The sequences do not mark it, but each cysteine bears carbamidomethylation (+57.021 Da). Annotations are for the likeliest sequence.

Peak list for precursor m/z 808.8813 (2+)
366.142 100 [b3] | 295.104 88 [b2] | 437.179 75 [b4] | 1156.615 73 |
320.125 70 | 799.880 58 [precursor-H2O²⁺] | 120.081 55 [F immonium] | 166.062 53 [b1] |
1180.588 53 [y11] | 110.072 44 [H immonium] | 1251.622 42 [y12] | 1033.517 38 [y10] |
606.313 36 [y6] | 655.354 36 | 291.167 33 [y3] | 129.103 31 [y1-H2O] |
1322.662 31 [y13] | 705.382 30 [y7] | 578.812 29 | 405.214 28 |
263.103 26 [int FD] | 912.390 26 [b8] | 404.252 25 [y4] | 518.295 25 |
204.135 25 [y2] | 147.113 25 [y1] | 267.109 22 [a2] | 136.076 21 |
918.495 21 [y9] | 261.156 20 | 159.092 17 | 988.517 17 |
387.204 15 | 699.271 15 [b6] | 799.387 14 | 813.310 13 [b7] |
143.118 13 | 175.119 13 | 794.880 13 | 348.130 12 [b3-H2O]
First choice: (fo)-HEAAFDNVVSDLSGK
P(correct): 0.90
Other possibilities: -
Formula: C69H105N19O26; Theoretical neutral mass: 1615.7478 Da; Precursor mass error: +0.1 ppm; Intensity explained: 71%; Cleavages seen: 13 of 14; Neutral mass: 1615.748 Da; Residues whose order the peaks leave open: S10-D11

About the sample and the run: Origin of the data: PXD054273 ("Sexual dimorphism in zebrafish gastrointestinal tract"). Organism of origin: Danio rerio. The proteins were cleaved with trypsin. These are HCD spectra acquired on Q Exactive HF.